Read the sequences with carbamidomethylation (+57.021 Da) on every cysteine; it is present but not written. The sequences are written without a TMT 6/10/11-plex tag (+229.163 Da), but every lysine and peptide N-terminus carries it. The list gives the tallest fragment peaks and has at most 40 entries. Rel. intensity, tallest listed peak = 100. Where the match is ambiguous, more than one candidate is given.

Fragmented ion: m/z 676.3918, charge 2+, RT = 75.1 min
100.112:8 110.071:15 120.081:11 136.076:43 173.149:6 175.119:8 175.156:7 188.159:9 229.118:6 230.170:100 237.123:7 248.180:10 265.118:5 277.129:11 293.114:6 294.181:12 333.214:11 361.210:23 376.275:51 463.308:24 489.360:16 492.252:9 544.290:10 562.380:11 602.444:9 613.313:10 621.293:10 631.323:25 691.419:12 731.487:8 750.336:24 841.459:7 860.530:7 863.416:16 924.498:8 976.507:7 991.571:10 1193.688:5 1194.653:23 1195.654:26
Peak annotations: 376.275 y1 +K; 489.360 y2 +I; 602.444 y3 +I; 731.487 y4 +E; 860.530 y5 +E; 991.571 y6 +M; 361.210 b1 +M; 492.252 b2 +M; 621.293 b3 +E; 750.336 b4 +E; 863.416 b5 +I; 976.507 b6 +I; 333.214 a1; 230.170 intact tag
Likeliest peptide: MMEEIIK [99%]
PTMs: only the fixed ones | From protein: Fibrinogen gamma chain (FGG, A0A8P0TNR1) | Species: Canis lupus | Order taken from the database: none
Probable second peptide in the scan: GDAASPLTYEVEVSK/3 at m/z 675.37, with 463.308 y2; 544.290 b4; 562.380 y3; 631.323 b5; 691.419 y4; 841.459 b7

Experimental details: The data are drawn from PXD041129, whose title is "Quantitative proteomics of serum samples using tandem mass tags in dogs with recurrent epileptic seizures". The specimen is from Canis lupus. Experimental condition: material: serum. The enzyme used for digestion was trypsin. The instrument was Q Exactive.